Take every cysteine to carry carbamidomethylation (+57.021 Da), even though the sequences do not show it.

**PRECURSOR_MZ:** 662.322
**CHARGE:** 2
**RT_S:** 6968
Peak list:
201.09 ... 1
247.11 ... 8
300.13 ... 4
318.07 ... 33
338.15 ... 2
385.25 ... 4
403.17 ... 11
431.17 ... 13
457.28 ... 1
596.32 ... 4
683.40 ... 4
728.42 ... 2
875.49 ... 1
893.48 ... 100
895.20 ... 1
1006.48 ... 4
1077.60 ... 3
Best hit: MDALPLSEEYR
Est. probability: 0.99
PTMs: none
Elemental formula: C57H90N14O20S
Calculated mass: 1322.6177 Da
Backbone bonds with an ion: 6 of 10
Peaks accounted for:
338.15 y2
596.32 y4
683.40 y5
893.48 y7
1006.48 y8
1077.60 y9
247.11 b2
318.07 b3
431.17 b4
728.42 b7
875.49 y7-H2O
300.13 b3-H2O
403.17 a4

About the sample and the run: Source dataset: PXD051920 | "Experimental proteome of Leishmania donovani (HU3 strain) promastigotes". Source species: Leishmania donovani. Recorded for this sample: strain: HU3; material: promastigote cells; time: mid-logarithmic growth phase; medium: RPMI with 10% fetal bovine serum and hemin. The sample was digested using trypsin. Acquisition instrument: LTQ Orbitrap Velos. Fragment masses are of low resolution, good to about 0.5 m/z.